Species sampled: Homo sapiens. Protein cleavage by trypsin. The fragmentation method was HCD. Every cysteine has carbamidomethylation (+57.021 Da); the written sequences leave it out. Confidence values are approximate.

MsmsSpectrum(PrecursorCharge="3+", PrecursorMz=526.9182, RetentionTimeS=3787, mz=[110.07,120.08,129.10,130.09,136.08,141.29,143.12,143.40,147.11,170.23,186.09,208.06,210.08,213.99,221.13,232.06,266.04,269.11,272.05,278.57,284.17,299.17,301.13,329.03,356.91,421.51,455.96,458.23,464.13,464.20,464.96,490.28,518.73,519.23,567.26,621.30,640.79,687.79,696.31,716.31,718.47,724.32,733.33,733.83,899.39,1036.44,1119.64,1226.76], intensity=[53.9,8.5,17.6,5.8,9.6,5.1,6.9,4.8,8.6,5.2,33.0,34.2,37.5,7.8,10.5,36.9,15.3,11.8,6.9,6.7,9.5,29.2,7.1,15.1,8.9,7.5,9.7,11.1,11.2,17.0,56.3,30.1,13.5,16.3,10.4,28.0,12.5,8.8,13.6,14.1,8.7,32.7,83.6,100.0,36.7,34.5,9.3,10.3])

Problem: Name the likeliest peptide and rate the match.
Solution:
* IGQLMHYDYSSHK (very high)

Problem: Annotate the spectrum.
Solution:
733.83,y12 2+ isotope
733.33,y12 2+
110.07,imm H
899.39,y7
1036.44,y8
186.09,int(GQ)
724.32,y12-H2O 2+
299.17,b3
621.30,y5
129.10,y1-H2O
519.23,y8 2+ isotope
696.31,y11-NH3 2+
518.73,y8 2+
640.79,y10 2+
269.11,int(MH)
458.23,y4
136.08,imm Y
284.17,y2
147.11,y1
301.13,int(HY)
143.12,a2
130.09,y1-NH3